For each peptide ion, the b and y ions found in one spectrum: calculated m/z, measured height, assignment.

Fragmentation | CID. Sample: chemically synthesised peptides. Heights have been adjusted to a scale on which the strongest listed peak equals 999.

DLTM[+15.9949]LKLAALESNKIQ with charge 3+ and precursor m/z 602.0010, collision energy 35
229.118	8	b2
260.160	15	y2
295.169	3	y5++
330.166	9	b3
359.690	11	y6++
359.694	11	b6++
388.255	14	y3
416.232	30	y7++
416.236	30	b7++
451.751	31	y8++
451.754	31	b8++
477.201	7	b4
487.269	62	y9++
487.273	62	b9++
502.298	62	y4
543.811	103	y10++
543.815	103	b10++
589.330	184	y5
590.285	213	b5
608.336	21	b11++
651.852	71	b12++
664.401	9	y12++
708.874	11	b13++
718.373	156	y6
718.380	156	b6
737.919	14	y13++
772.921	93	b14++
788.442	25	y14++
829.463	999	b15++
831.457	56	y7
831.464	56	b7
902.494	39	y8
902.502	39	b8
973.531	84	y9
973.539	84	b9
1086.615	27	y10
1086.623	27	b10
1215.665	5	b11
1302.697	1	b12
1416.740	2	b13
1544.835	1	b14

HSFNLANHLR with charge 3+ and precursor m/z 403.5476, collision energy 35
144.605	1	y2++
175.119	107	y1
213.135	108	y3++
225.098	88	b2
270.156	125	y4++
288.203	200	y2
300.150	112	b5++
305.675	128	y5++
335.669	66	b6++
362.217	44	y6++
372.167	30	b3
419.238	47	y7++
425.262	284	y3
461.220	111	b8++
486.210	455	b4
492.772	199	y8++
517.762	56	b9++
536.288	534	y9++
539.305	999	y4
599.294	456	b5
610.342	271	y5
670.331	84	b6
723.426	33	y6
784.374	50	b7
837.469	14	y7
921.433	2	b8

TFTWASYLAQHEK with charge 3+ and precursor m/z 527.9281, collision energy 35
207.111	1	y3++
249.123	101	b2
271.140	1	y4++
276.155	5	y2
306.659	5	y5++
350.171	13	b3
363.201	15	y6++
413.214	6	y3
444.732	13	y7++
488.248	31	y8++
523.767	8	y9++
536.250	1	b4
541.273	7	y4
612.310	16	y5
616.807	109	y10++
653.814	5	b11++
667.330	999	y11++
694.320	2	b6
718.336	2	b12++
725.394	6	y6
740.865	24	y12++
857.383	3	b7
888.457	2	y7
970.467	1	b8
975.489	3	y8
1046.526	2	y9

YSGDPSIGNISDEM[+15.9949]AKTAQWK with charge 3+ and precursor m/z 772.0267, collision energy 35
231.129	5	y3++
251.103	138	b2
308.124	26	b3
317.171	3	y5++
333.192	28	y2
381.219	23	y6++
416.737	7	y7++
423.151	597	b4
461.251	30	y3
490.255	32	y8++
520.204	26	b5
532.288	19	y4
554.776	128	y9++
607.236	70	b6
612.290	34	y10++
633.336	75	y5
655.806	117	y11++
712.348	143	y12++
720.320	219	b7
761.430	101	y6
777.341	2	b8
797.880	999	y14++
832.468	30	y7
841.372	12	b16++
854.422	192	y15++
891.384	33	b9
891.896	33	b17++
927.415	19	b18++
979.503	44	y8
991.444	42	b19++
1003.978	204	y18++
1004.468	204	b10
1084.484	35	b20++
1091.500	8	b11
1108.546	34	y9
1206.527	36	b12
1223.573	8	y10
1310.604	28	y11
1335.570	4	b13
1423.689	3	y12
1482.605	6	b14
1537.732	1	y13
1553.642	3	b15
1594.753	6	y14

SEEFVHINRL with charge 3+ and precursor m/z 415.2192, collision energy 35
132.102	5	y1
217.082	206	b2
258.169	2	y4++
288.203	2	y2
326.698	52	y5++
346.124	14	b3
365.164	15	b6++
376.232	54	y6++
402.246	20	y3
421.706	1	b7++
449.767	114	y7++
493.193	5	b4
514.288	999	y8++
515.330	665	y4
556.778	1	b9++
578.809	92	y9++
592.261	2	b5
652.389	14	y5
729.320	1	b6
751.457	4	y6
898.526	1	y7

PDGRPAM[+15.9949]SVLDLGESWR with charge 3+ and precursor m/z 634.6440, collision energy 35
213.087	31	b2
262.135	24	b5++
270.108	12	b3
289.140	6	y4++
361.198	63	y2
371.171	176	b7++
374.193	42	y6++
414.687	195	b8++
426.210	69	b4
448.230	370	y3
464.221	356	b9++
488.248	89	y8++
520.763	338	b10++
523.262	21	b5
537.783	20	y9++
577.273	209	y4
578.277	999	b11++
581.299	65	y10++
594.299	53	b6
634.294	2	y5
654.816	51	y11++
663.330	106	b13++
690.335	25	y12++
727.851	75	b14++
738.861	60	y13++
741.335	135	b7
747.378	344	y6
771.367	99	b15++
828.367	71	b8
845.422	229	y15++
862.405	495	y7
864.406	103	b16++
902.936	183	y16++
927.435	138	b9
975.489	459	y8
1040.519	35	b10
1074.558	9	y9
1155.546	44	b11
1161.590	32	y10
1268.630	1	b12
1308.625	1	y11
1325.652	1	b13
1379.662	1	y12
1476.715	1	y13

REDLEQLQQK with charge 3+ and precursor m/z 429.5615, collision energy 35
138.089	1	y2++
143.579	5	b2++
147.113	71	y1
201.093	15	b3++
202.119	3	y3++
257.635	57	b4++
258.661	180	y4++
275.171	116	y2
286.151	156	b2
322.156	999	b5++
322.690	999	y5++
386.185	485	b6++
387.211	196	y6++
401.178	145	b3
403.230	478	y3
442.727	350	b7++
501.267	9	y8++
506.757	190	b8++
514.262	572	b4
516.314	561	y4
570.786	215	b9++
643.305	437	b5
644.373	600	y5
771.363	220	b6
773.415	24	y6
884.447	6	b7
886.499	1	y7
1012.506	2	b8

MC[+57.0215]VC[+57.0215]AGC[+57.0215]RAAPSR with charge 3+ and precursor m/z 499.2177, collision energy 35
175.119	11	y1
180.106	1	y3++
251.143	1	y5++
262.151	1	y2
292.078	212	b2
329.193	11	y6++
359.204	42	y3
391.147	68	b3
409.208	14	y7++
430.241	12	y4
437.719	118	y8++
473.238	103	y9++
501.278	1	y5
533.706	27	b9++
551.177	13	b4
553.253	409	y10++
569.225	16	b10++
602.787	999	y11++
617.751	5	b11++
622.215	12	b5
657.379	2	y6
661.267	4	b12++
682.803	461	y12++
839.267	6	b7
995.368	1	b8
1066.405	1	b9